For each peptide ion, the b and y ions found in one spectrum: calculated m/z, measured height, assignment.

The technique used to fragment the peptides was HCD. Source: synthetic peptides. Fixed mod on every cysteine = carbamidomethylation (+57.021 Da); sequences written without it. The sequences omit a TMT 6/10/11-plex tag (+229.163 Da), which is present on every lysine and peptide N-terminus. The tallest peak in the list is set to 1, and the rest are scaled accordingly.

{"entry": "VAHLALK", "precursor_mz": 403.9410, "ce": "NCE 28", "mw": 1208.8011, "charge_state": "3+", "mass": [245.1835, 269.1710, 325.7130, 329.2386, 361.2315, 376.2757, 400.2757, 417.7736, 489.3598, 537.3347, 560.3969, 650.4187, 673.4810, 721.4558], "rel": [0.01, 0.94, 0.47, 0.05, 0.40, 0.47, 0.48, 0.03, 0.78, 1.00, 1.00, 0.02, 0.14, 0.02], "assignment": ["y2²⁺", "b3²⁺", "b4²⁺", "b1", "b5²⁺", "y1", "b2", "b6²⁺", "y2", "b3", "y3", "b4", "y4", "b5"]}

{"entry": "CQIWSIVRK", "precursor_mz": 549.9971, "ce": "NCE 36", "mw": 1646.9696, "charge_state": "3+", "mass": [266.6920, 316.2263, 372.7683, 376.2757, 390.2009, 416.2843, 509.3240, 518.2595, 532.3768, 565.8660, 629.8953, 631.3435, 631.4453, 636.8578, 817.4228, 831.5613, 904.4548, 1116.6073, 1130.7247, 1258.7833], "rel": [0.04, 0.09, 0.09, 0.96, 0.34, 0.08, 0.16, 0.74, 0.07, 0.22, 0.44, 1.00, 0.05, 0.30, 0.26, 0.16, 0.62, 0.11, 0.07, 0.05], "assignment": ["y2²⁺", "y3²⁺", "y4²⁺", "y1", "b1", "y5²⁺", "y6²⁺", "b2", "y2", "y7²⁺", "y8²⁺", "b3", "y3", "b8²⁺", "b4", "y5", "b5", "b7", "y7", "y8"]}

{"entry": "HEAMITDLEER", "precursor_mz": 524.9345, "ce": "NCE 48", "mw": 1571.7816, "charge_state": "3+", "mass": [175.1190, 184.1182, 248.6395, 284.1581, 304.1616, 349.6783, 367.2291, 433.2041, 496.2717, 546.2882, 567.3088, 661.3151, 698.3493, 762.3629, 875.4469], "rel": [0.50, 0.15, 0.59, 0.52, 0.47, 0.01, 1.00, 0.09, 0.93, 0.35, 0.77, 0.09, 0.14, 0.13, 0.03], "assignment": ["y1", "b1²⁺", "b2²⁺", "b3²⁺", "y2", "b4²⁺", "b1", "y3", "b2", "y4", "b3", "y5", "b4", "y6", "y7"]}

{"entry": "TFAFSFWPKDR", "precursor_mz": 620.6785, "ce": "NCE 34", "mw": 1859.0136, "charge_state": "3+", "mass": [175.1190, 290.1459, 331.2179, 372.7319, 465.7716, 478.2863, 539.3058, 549.3234, 582.8218, 656.3560, 691.8746, 696.3918, 744.4565, 765.4088, 783.4238, 785.9448, 843.4583, 930.4922, 1116.5715, 1164.6364], "rel": [1.00, 0.03, 0.16, 0.23, 0.11, 0.09, 0.05, 0.20, 0.03, 0.06, 0.06, 0.14, 0.28, 0.27, 0.26, 0.02, 0.57, 0.29, 0.05, 0.02], "assignment": ["y1", "y2", "b1", "y4²⁺", "y5²⁺", "b2", "y6²⁺", "b3", "y7²⁺", "y8²⁺", "y9²⁺", "b4", "y4", "y10²⁺", "b5", "b9²⁺", "b10²⁺", "b6", "b7", "y7"]}

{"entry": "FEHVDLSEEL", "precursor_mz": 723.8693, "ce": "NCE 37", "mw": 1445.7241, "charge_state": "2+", "mass": [132.1019, 377.2386, 429.2214, 485.7634, 506.2812, 529.2794, 593.8007, 643.3401, 742.4086, 857.4355, 970.5195, 1057.5516, 1186.5941], "rel": [0.04, 0.02, 1.00, 0.09, 0.18, 0.08, 0.04, 0.28, 0.07, 0.17, 0.03, 0.01, 0.01], "assignment": ["y1", "b1", "b5²⁺", "b6²⁺", "b2", "b7²⁺", "b8²⁺", "b3", "b4", "b5", "b6", "b7", "b8"]}

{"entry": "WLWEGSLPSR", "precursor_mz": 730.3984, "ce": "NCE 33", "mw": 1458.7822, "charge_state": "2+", "mass": [175.1190, 262.1510, 359.2037, 416.2495, 472.2878, 529.3336, 559.3198, 616.3413, 715.4129, 745.3839, 844.4555, 901.4769, 931.4632, 988.5090, 1044.5472, 1101.5930, 1285.6779], "rel": [0.48, 0.03, 0.37, 1.00, 0.07, 0.59, 0.04, 0.58, 0.26, 0.22, 0.21, 0.05, 0.29, 0.18, 0.28, 0.17, 0.04], "assignment": ["y1", "y2", "y3", "b1", "y4", "b2", "y5", "y6", "b3", "y7", "b4", "b5", "y8", "b6", "y9", "b7", "b9"]}

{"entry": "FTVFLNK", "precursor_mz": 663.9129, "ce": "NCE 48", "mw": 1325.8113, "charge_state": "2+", "mass": [376.2757, 377.2386, 478.2863, 490.3187, 577.3547, 603.4027, 724.4232, 750.4711, 837.5072, 849.5396, 950.5872, 951.5501], "rel": [0.41, 0.85, 1.00, 0.38, 0.54, 0.22, 0.29, 0.15, 0.05, 0.04, 0.04, 0.03], "assignment": ["y1", "b1", "b2", "y2", "b3", "y3", "b4", "y4", "b5", "y5", "y6", "b6"]}

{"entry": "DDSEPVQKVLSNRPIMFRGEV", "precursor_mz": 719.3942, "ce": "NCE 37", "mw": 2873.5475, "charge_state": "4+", "mass": [345.1971, 460.2241, 547.2561, 552.8028, 625.6994, 653.3403, 668.3856, 676.2987, 679.3718, 709.8823, 728.9060, 733.7593, 759.4165, 785.4481, 805.7751, 828.9641, 844.1265, 872.4199, 885.9855], "rel": [0.18, 0.55, 0.18, 0.09, 0.09, 0.09, 0.18, 1.00, 0.55, 0.18, 0.36, 0.64, 0.18, 0.18, 0.27, 0.09, 0.09, 0.18, 0.36], "assignment": ["b1", "b2", "b3", "y9²⁺", "y14³⁺", "y11²⁺", "y15³⁺", "b4", "b8²⁺", "y12²⁺", "b9²⁺", "y17³⁺", "y13²⁺", "b10²⁺", "b17³⁺", "b11²⁺", "y20³⁺", "b6", "b12²⁺"]}

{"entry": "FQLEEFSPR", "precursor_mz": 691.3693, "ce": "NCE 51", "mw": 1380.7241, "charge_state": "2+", "mass": [175.1190, 272.1717, 359.2037, 377.2386, 505.2972, 618.3813, 635.3148, 747.4238, 764.3574, 876.4664, 877.4414], "rel": [0.44, 0.27, 0.07, 0.60, 1.00, 0.34, 0.05, 0.33, 0.02, 0.08, 0.04], "assignment": ["y1", "y2", "y3", "b1", "b2", "b3", "y5", "b4", "y6", "b5", "y7"]}

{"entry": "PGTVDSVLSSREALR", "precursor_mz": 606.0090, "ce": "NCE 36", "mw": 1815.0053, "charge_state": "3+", "mass": [175.1190, 359.2401, 485.2921, 488.2827, 559.3198, 584.3605, 699.3875, 729.3935, 745.4021, 764.9120, 786.4195, 821.4541, 885.4879], "rel": [0.71, 0.14, 0.14, 0.14, 1.00, 0.29, 0.64, 0.14, 0.14, 0.21, 0.43, 0.43, 0.29], "assignment": ["y1", "y3", "b3", "y4", "y10²⁺", "b4", "b5", "b12²⁺", "y14²⁺", "b13²⁺", "b6", "b14²⁺", "b7"]}

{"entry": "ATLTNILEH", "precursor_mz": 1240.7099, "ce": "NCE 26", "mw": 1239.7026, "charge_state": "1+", "mass": [156.0768, 515.3391, 616.3867, 625.3304, 726.3781, 730.4297, 839.4622, 843.5137, 940.5098, 956.5978, 1085.6404], "rel": [0.02, 0.06, 0.07, 0.02, 0.04, 0.18, 0.04, 0.43, 0.07, 0.44, 1.00], "assignment": ["y1", "b3", "b4", "y5", "y6", "b5", "y7", "b6", "y8", "b7", "b8"]}

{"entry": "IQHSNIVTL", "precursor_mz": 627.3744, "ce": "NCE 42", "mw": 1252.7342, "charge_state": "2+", "mass": [132.1019, 233.1496, 343.2543, 348.2055, 405.2270, 461.7690, 471.3128, 608.3718, 695.4038, 809.4467, 922.5308], "rel": [0.03, 0.10, 0.14, 0.61, 1.00, 0.11, 0.56, 0.12, 0.05, 0.09, 0.02], "assignment": ["y1", "y2", "b1", "b4²⁺", "b5²⁺", "b6²⁺", "b2", "b3", "b4", "b5", "b6"]}

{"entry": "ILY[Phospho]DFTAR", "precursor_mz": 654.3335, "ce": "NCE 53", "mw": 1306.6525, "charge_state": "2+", "mass": [175.1190, 246.1561, 305.1532, 343.2543, 347.2037, 456.3383, 494.2722, 609.2991, 699.3680, 814.3950, 852.3287, 965.4128], "rel": [1.00, 0.26, 0.01, 0.78, 0.12, 0.49, 0.38, 0.04, 0.10, 0.28, 0.02, 0.01], "assignment": ["y1", "y2", "y5²⁺", "b1", "y3", "b2", "y4", "y5", "b3", "b4", "y6", "y7"]}

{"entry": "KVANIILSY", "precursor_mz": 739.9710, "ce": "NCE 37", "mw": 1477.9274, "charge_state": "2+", "mass": [182.0812, 269.1132, 436.2919, 492.8340, 549.3760, 587.4281, 605.9180, 649.4340, 686.4965, 757.5336, 871.5765, 984.6606, 1097.7446], "rel": [0.04, 0.07, 1.00, 0.90, 0.48, 0.04, 0.10, 0.02, 0.02, 0.02, 0.15, 0.09, 0.04], "assignment": ["y1", "y2", "b4²⁺", "b5²⁺", "b6²⁺", "b1", "b7²⁺", "b8²⁺", "b2", "b3", "b4", "b5", "b6"]}